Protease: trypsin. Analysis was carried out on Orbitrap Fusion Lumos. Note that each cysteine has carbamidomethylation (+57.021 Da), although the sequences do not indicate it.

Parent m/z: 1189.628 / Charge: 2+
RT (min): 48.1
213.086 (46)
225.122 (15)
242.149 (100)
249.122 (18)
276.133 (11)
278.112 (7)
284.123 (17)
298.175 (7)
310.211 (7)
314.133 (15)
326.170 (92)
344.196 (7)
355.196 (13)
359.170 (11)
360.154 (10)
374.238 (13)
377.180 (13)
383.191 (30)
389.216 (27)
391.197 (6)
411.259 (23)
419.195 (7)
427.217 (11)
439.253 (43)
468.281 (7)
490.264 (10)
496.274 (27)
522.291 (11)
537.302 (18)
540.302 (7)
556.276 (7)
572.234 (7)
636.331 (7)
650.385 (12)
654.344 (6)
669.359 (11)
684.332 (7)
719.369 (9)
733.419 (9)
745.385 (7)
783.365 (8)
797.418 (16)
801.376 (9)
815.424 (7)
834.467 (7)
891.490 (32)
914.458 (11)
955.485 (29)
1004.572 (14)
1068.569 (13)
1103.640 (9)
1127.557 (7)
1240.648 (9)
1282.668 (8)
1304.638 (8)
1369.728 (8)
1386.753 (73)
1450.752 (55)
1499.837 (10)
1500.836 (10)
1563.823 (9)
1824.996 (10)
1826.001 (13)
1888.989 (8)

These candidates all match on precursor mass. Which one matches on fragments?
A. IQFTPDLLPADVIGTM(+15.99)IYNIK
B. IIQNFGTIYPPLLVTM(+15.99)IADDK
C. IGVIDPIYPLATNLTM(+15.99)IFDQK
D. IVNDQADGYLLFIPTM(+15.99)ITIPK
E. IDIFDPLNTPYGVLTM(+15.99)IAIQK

IQFTPDLLPADVIGTM(+15.99)IYNIK, labeled A. Compare the matched b and y ions: 14 for A, 1 for B, 0 for C, 0 for D and 0 for E.

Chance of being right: 99%
Identified fragments: 225.122 [b2-NH3] | 242.149 [b2] | 284.123 [int. PAD] | 314.133 [int. TPD] | 326.170 [int. PDL] | 359.170 [int. QFT-H2O] | 374.238 [y3] | 377.180 [int. QFT] | 383.191 [int. PADV] | 389.216 [b3] | 391.197 [int. IYN] | 419.195 [int. IGTM(+15.99)] | 427.217 [int. TPDL] | 439.253 [int. PDLL] | 490.264 [b4] | 496.274 [int. PADVI] | 537.302 [y4] | 650.385 [y5] | 684.332 [b6-H2O] | 733.419 [y6-CH4SO] | 797.418 [y6] | 815.424 [b7] | 834.467 [y7-CH4SO] | 891.490 [y8-CH4SO] | 955.485 [y8] | 1004.572 [y9-CH4SO] | 1068.569 [y9] | 1103.640 [y10-CH4SO] | 1282.668 [y11] | 1386.753 [y13-CH4SO] | 1450.752 [y13] | 1499.837 [y14-CH4SO] | 1500.836 [y14-CH4SO 13C] | 1563.823 [y14] | 1824.996 [y17-CH4SO] | 1826.001 [y17-CH4SO 13C] | 1888.989 [y17]